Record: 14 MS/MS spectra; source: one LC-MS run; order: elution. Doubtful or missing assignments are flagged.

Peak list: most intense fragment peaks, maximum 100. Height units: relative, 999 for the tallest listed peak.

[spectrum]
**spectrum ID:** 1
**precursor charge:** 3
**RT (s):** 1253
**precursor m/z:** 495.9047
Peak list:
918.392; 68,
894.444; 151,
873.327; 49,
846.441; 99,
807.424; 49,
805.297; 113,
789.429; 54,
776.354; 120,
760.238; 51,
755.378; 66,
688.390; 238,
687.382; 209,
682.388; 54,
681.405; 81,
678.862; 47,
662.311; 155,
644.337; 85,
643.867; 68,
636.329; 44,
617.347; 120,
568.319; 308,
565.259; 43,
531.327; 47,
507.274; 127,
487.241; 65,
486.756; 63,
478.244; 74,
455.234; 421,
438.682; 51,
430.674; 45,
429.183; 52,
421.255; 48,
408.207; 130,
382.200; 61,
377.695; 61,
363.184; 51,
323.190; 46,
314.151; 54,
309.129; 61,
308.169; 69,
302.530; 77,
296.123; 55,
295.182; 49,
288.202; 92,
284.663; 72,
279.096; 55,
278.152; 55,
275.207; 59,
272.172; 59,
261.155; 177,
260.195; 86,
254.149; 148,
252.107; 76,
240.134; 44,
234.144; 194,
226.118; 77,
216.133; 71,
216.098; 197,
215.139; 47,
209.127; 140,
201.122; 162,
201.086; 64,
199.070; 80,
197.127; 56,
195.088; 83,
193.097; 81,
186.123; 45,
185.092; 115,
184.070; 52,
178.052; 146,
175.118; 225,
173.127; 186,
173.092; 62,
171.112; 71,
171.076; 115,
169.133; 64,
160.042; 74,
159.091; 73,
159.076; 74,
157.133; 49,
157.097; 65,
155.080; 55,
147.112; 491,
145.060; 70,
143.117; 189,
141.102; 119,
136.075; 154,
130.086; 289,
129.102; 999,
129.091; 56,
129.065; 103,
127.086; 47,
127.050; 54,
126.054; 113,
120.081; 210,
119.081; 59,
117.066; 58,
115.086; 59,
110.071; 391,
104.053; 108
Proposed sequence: unknown

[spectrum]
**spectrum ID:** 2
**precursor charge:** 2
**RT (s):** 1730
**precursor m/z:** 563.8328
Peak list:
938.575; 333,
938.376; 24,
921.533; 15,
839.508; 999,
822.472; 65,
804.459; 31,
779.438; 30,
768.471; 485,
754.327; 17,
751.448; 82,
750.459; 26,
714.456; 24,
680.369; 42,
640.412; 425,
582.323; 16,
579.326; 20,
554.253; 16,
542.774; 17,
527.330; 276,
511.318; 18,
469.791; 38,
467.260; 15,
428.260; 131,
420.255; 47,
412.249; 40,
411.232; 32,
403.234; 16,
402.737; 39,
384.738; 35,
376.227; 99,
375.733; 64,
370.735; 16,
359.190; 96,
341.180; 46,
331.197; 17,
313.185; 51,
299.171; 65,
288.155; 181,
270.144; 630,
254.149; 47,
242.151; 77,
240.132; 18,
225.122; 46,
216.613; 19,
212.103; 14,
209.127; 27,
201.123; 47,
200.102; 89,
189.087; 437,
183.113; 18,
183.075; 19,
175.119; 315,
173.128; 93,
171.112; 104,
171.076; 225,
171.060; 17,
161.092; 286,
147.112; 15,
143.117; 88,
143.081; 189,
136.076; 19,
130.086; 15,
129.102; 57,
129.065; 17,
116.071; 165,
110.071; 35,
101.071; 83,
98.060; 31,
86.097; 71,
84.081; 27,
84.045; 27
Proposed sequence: LSSAAPKLSPR
Confidence in the match: about even
Fragment ions: 839.508 -> y8 | 270.144 -> b3-18 | 175.119 -> y1 | 143.081 -> int AA | 288.155 -> b3 | 359.190 -> b4 | 173.128 -> a2 | 86.097 -> imm L/I | 822.472 -> y8-17 | 375.733 -> b8-18^2 | 201.123 -> b2 | 420.255 -> y8^2 | 341.180 -> b4-18 | 384.738 -> b8^2 | 84.081 -> imm K-17 | 750.459 -> b8-18 | 240.132 -> int AAP | 183.113 -> b2-18 | 331.197 -> a4
Likely interfering peptide: GAAM[Oxidation]VTAVAYR (2+, m/z 563.29): 129.065 -> b2 | 200.102 -> b3 | 579.326 -> y5 | 680.369 -> y6 | 779.438 -> y7

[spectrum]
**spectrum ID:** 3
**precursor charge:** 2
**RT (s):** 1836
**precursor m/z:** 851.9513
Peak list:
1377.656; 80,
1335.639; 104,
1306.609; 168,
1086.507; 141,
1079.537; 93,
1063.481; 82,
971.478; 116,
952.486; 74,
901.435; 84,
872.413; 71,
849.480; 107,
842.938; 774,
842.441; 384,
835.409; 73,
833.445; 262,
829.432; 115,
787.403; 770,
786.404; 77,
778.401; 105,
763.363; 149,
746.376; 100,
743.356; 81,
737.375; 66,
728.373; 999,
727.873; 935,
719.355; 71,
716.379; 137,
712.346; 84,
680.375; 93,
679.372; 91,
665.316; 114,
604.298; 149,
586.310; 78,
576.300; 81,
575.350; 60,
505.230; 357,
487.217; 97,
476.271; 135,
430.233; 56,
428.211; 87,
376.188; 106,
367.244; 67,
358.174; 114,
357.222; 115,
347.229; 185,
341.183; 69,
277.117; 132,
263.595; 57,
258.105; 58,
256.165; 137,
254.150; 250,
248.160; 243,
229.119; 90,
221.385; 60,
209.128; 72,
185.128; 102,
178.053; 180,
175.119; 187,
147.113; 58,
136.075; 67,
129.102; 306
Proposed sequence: no confident match

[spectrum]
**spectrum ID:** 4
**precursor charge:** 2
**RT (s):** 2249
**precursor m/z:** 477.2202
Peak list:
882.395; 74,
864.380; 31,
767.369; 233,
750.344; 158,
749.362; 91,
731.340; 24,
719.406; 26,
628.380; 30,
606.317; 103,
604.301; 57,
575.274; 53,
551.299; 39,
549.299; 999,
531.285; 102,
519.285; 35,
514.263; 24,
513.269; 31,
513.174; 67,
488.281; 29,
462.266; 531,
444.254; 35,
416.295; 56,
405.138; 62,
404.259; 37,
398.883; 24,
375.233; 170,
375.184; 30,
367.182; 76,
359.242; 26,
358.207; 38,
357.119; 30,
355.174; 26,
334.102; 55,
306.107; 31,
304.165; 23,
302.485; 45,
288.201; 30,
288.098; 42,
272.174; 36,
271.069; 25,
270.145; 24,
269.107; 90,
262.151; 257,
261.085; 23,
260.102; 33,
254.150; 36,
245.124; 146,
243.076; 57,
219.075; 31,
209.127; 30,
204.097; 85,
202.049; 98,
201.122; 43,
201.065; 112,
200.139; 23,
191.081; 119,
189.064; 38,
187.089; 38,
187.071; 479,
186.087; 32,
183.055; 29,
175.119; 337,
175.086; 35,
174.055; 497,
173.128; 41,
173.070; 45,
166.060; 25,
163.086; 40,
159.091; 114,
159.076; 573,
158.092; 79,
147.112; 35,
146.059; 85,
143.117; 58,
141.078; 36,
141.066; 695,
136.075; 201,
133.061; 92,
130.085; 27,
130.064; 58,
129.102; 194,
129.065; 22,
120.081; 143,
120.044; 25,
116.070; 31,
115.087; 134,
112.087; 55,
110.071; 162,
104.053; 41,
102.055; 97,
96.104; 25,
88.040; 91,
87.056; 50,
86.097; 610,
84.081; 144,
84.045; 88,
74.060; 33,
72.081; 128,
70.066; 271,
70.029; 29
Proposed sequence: ASDMVSTSR
Confidence in the match: about even
Fragment ions: 549.299 -> y5 | 141.066 -> b2-18 | 159.076 -> b2 | 175.119 -> y1 | 262.151 -> y2 | 245.124 -> y2-17 | 72.081 -> imm V | 531.285 -> y5-18 | 88.040 -> imm D | 158.092 -> y1-17 | 882.395 -> y8 | 112.087 -> imm R-17 | 104.053 -> imm M | 74.060 -> imm T | 864.380 -> y8-18 | 375.184 -> int VSTS

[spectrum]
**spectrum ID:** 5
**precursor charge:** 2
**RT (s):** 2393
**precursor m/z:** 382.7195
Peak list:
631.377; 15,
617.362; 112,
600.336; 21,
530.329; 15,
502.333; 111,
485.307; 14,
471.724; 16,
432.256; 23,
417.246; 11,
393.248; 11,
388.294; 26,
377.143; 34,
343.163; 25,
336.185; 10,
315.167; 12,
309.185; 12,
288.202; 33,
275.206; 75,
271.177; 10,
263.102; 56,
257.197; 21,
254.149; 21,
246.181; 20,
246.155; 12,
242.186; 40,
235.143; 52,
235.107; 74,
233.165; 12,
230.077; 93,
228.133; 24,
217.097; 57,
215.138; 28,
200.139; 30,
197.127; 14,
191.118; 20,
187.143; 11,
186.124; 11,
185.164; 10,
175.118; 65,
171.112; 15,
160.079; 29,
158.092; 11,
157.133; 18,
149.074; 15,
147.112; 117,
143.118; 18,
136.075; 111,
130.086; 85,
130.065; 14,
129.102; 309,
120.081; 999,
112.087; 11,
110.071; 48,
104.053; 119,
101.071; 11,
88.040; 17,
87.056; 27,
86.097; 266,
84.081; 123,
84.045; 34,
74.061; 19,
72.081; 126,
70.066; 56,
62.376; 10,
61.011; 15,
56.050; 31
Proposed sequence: KAGDFVK
Confidence in the match: less likely
Fragment ions: 120.081 -> imm F | 129.102 -> y1-18 | 72.081 -> imm V | 84.081 -> imm K-17 | 147.112 -> y1 | 130.086 -> y1-17 | 200.139 -> b2 | 246.181 -> y2 | 88.040 -> imm D | 393.248 -> y3

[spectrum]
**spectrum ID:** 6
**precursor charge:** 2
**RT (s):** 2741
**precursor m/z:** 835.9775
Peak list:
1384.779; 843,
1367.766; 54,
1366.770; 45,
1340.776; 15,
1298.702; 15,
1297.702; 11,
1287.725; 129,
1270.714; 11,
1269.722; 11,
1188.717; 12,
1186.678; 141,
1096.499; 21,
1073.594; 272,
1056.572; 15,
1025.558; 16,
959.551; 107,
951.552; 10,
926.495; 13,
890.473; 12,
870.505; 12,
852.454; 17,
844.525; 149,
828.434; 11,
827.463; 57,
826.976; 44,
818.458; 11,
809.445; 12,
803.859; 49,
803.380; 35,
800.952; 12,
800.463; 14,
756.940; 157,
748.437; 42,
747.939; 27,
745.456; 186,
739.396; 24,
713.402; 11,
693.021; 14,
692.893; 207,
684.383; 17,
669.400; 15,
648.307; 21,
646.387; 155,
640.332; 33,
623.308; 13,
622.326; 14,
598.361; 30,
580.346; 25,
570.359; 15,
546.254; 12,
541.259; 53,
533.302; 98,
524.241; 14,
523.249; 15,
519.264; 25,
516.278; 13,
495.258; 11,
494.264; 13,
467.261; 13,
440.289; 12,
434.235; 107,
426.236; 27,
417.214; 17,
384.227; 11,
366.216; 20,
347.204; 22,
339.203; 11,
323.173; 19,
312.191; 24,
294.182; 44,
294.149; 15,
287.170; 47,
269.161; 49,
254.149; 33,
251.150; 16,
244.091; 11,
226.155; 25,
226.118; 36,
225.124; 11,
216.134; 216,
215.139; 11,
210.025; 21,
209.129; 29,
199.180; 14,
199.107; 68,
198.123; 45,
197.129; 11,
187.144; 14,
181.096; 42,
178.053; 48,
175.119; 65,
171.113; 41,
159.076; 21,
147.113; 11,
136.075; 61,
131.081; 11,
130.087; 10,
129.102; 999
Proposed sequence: none found

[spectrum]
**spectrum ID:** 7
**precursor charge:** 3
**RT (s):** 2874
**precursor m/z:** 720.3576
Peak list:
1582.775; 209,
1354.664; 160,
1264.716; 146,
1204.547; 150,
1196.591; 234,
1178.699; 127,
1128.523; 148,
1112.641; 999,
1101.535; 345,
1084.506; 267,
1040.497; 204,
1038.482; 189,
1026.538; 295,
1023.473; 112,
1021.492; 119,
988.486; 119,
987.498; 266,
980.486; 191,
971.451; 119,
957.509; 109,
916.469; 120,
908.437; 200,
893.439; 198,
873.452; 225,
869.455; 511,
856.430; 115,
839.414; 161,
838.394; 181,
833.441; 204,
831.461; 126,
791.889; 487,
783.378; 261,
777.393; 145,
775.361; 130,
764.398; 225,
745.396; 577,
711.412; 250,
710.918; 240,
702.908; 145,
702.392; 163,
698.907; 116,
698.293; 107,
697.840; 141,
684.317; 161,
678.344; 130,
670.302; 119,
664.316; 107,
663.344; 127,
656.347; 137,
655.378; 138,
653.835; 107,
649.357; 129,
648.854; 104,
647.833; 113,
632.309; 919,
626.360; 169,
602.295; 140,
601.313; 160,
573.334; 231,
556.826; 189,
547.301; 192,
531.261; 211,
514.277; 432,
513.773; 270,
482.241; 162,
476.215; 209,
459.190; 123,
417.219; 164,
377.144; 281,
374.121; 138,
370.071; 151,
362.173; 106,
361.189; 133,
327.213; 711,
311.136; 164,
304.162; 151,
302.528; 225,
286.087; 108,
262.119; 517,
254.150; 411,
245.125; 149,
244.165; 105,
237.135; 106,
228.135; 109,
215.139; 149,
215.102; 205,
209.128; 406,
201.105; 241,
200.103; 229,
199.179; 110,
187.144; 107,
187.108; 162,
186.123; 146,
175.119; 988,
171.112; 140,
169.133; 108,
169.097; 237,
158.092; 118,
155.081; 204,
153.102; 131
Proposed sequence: not identified

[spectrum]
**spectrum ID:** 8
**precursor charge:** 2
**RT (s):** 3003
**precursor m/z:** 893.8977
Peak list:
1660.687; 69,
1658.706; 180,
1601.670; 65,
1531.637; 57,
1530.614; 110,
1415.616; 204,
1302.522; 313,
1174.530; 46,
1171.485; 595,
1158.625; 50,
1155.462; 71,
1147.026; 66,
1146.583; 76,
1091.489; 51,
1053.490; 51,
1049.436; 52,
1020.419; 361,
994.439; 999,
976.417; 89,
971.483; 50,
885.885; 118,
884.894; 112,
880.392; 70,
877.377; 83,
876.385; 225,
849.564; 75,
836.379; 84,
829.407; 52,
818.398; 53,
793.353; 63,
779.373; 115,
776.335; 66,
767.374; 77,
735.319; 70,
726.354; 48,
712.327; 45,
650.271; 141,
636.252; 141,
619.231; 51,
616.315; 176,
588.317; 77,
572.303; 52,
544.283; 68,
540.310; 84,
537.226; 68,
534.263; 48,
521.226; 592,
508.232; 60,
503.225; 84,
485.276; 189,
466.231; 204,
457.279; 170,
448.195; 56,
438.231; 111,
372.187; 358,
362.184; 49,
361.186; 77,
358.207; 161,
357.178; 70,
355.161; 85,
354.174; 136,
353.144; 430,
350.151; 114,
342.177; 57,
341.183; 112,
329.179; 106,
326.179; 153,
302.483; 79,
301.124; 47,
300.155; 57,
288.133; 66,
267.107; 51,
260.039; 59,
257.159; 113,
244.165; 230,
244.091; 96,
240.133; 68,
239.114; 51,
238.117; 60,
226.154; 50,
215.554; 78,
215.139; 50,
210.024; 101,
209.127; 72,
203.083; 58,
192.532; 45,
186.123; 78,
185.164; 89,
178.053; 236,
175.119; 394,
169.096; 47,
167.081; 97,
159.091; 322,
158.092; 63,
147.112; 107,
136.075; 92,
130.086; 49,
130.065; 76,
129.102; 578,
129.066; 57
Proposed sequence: no reliable match

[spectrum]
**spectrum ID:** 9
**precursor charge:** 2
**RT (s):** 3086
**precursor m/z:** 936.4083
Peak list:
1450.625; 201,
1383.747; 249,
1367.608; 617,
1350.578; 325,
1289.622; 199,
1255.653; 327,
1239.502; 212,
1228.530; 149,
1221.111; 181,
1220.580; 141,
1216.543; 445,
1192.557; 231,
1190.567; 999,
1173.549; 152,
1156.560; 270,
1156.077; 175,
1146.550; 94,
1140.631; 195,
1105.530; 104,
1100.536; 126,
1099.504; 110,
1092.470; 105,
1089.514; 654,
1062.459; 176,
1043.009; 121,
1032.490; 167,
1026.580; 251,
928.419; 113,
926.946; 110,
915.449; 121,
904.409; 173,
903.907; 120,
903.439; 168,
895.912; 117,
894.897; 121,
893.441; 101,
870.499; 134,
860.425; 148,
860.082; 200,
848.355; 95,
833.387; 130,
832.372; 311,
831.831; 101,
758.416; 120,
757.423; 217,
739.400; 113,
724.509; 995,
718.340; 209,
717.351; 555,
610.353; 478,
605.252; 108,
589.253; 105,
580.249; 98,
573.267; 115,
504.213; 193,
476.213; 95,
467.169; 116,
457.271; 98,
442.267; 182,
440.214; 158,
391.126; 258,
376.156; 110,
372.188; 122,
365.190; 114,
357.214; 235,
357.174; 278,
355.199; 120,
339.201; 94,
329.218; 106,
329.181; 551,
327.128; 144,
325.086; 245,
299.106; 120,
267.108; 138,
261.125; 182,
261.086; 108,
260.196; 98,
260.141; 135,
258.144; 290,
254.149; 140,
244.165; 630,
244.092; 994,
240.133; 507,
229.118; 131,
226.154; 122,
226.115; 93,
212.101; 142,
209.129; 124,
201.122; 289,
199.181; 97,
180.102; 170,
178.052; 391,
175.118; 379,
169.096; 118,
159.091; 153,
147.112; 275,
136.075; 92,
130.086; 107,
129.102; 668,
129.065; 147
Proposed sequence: unknown
Several fragments fit a peptide of similar m/z: GTVVMKDGNVIFPAPTPK (2+, m/z 936.01): 147.112 -> y1 | 244.165 -> y2 | 258.144 -> b3 | 357.214 -> b4 | 442.267 -> y4 | 610.353 -> y6 | 757.423 -> y7

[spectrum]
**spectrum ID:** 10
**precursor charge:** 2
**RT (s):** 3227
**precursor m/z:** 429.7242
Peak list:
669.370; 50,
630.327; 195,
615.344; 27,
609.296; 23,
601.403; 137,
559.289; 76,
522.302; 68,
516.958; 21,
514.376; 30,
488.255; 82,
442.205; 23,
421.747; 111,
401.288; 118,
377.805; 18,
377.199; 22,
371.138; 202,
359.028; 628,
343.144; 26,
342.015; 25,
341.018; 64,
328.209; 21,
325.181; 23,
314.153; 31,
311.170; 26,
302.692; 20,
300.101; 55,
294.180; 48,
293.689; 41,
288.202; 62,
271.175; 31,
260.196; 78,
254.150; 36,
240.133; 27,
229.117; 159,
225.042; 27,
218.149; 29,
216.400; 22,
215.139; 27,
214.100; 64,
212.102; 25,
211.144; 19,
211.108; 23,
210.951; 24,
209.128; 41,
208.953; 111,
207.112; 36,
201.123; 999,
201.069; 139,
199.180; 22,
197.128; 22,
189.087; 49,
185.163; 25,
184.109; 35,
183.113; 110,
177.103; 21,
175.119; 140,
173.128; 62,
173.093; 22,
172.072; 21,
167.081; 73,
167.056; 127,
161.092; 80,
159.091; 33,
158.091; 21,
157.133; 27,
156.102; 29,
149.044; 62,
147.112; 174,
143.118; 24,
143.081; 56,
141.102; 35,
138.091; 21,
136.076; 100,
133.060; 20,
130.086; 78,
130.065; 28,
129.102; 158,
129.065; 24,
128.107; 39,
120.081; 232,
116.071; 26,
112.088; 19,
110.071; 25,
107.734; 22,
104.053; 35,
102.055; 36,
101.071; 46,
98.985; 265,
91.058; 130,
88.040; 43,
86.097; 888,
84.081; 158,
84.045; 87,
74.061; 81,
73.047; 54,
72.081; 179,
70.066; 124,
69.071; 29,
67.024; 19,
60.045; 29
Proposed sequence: DLAAC[Nethylmaleimide]IK
Confidence in the match: more likely than not
Fragment ions: 201.123 -> a2 | 86.097 -> imm L/I | 371.138 -> int AAC[Nethylmaleimide] | 630.327 -> y5 | 147.112 -> y1 | 229.117 -> b2 | 129.102 -> y1-18 | 84.081 -> imm K-17 | 488.255 -> y3 | 260.196 -> y2 | 130.086 -> y1-17 | 559.289 -> y4 | 88.040 -> a1 | 211.108 -> b2-18

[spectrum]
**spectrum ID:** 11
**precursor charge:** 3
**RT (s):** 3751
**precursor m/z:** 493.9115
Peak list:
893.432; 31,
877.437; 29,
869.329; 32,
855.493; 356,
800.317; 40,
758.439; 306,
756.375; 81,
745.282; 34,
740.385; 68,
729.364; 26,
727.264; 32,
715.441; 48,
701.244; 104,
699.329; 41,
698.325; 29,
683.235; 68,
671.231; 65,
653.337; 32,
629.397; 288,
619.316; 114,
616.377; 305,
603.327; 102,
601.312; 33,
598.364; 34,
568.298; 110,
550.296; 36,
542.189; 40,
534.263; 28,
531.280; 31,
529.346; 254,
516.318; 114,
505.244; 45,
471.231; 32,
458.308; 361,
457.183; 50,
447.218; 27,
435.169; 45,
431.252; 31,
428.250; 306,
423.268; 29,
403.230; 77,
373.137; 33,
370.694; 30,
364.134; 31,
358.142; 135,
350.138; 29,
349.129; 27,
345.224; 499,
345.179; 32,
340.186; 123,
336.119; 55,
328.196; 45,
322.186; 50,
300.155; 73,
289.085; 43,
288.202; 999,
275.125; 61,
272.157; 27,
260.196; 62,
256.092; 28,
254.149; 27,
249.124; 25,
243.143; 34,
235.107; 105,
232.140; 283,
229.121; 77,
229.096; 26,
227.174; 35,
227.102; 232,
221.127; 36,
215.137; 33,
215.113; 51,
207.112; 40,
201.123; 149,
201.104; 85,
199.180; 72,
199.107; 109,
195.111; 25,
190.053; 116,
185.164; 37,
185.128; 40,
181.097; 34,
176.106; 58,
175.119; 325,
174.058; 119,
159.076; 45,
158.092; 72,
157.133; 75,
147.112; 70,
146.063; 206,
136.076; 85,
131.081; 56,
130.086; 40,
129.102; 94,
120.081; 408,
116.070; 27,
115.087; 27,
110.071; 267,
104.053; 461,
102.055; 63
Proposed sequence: no peptide assigned
Several fragments fit a peptide of similar m/z: MPELIDIR (2+, m/z 493.77): 175.119 -> y1 | 288.202 -> y2 | 358.142 -> b3 | 403.230 -> y3 | 516.318 -> y4 | 629.397 -> y5 | 758.439 -> y6 | 855.493 -> y7

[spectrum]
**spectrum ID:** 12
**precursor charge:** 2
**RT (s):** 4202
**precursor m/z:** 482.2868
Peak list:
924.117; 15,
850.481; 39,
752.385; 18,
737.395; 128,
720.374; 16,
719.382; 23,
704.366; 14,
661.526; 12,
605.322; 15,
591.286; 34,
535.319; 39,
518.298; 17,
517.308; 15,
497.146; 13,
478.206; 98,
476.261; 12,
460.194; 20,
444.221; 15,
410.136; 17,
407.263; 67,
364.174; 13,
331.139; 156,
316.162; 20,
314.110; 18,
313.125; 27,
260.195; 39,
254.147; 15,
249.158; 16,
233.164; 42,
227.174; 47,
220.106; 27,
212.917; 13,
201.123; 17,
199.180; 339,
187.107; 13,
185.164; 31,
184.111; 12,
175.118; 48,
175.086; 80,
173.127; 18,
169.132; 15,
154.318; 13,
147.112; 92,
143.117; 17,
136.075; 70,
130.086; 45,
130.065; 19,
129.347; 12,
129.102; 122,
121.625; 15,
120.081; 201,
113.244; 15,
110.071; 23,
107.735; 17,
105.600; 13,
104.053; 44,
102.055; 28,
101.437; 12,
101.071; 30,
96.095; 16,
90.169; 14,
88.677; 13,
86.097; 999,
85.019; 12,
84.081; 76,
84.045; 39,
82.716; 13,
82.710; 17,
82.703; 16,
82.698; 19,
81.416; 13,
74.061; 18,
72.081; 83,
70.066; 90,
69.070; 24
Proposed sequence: LSGIWFLK
Confidence in the match: about even
Fragment ions: 86.097 -> imm L/I | 120.081 -> imm F | 129.102 -> y1-18 | 147.112 -> y1 | 84.081 -> imm K-17 | 407.263 -> y3 | 130.086 -> y1-17 | 850.481 -> y7 | 260.195 -> y2 | 173.127 -> a2 | 201.123 -> b2 | 444.221 -> int SGIW | 704.366 -> b6

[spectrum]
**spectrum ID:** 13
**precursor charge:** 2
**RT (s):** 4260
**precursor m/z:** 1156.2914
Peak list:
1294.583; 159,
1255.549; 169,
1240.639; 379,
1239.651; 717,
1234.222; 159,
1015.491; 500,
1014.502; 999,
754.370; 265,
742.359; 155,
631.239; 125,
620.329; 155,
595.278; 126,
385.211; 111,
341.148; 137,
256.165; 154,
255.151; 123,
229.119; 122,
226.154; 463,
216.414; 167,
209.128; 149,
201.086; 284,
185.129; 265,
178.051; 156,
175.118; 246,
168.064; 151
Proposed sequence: none found

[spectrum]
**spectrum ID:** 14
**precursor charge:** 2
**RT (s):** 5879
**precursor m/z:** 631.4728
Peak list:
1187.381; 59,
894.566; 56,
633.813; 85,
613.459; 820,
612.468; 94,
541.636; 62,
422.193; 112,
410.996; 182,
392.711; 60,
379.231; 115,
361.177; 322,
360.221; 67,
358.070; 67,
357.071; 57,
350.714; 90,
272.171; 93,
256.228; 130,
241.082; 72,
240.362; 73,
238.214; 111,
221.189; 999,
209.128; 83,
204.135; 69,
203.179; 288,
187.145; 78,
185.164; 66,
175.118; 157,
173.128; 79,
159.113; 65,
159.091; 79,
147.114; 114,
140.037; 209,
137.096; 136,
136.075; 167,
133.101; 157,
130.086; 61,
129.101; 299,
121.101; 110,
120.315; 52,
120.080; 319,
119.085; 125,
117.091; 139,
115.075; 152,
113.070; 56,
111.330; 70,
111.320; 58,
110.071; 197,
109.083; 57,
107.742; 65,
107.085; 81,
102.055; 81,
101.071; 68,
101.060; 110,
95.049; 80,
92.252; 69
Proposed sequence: unknown

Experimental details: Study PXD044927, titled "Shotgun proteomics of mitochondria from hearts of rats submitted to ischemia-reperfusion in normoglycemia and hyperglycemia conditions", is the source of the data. Material from Rattus norvegicus was analysed. The digesting enzyme was trypsin. Instrument: Q Exactive HF.